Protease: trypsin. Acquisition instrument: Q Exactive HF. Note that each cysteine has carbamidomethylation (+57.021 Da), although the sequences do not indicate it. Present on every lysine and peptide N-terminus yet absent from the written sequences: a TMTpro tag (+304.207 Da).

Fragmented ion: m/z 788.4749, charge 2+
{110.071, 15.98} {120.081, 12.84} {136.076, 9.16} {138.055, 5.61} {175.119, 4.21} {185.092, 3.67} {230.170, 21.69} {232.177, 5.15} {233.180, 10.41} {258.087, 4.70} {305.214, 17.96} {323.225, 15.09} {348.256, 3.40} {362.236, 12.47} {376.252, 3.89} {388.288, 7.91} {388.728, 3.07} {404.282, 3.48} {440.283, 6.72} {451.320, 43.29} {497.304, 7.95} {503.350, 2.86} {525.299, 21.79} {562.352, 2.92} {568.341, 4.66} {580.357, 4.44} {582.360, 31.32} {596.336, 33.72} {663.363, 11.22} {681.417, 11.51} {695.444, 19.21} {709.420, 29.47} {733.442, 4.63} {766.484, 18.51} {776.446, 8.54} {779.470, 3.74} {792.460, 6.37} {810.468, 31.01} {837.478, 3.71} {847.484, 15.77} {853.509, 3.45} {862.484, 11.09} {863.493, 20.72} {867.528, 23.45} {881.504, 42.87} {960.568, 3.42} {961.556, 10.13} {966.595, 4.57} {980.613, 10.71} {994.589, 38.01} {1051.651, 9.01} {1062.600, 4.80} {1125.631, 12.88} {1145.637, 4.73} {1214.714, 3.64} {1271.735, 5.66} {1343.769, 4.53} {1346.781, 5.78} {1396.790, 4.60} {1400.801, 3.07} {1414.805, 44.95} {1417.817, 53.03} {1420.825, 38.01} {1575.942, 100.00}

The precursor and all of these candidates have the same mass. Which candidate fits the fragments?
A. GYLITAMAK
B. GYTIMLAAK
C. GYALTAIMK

C: GYALTAIMK. Match counts for b and y ions: 6 for A, 6 for B and 16 for C.

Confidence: very likely, 90%
Runners-up: GYAITALMK [long shot, 5%]
Ions assigned (first sequence):
imm. Y 136.076
intact tag 305.214
b1 362.236
y1 451.320
a2 497.304
b2 525.299
a3 568.341
y2 582.360
b3 596.336
y3 695.444
b4 709.420
y4 766.484
precursor-H2O(2+) 779.470
b5-H2O 792.460
b5 810.468
a6 853.509
b6-H2O 863.493
y5 867.528
b6 881.504
a7 966.595
y6 980.613
b7 994.589
y7 1051.651
b8 1125.631
y8 1214.714
precursor 1575.942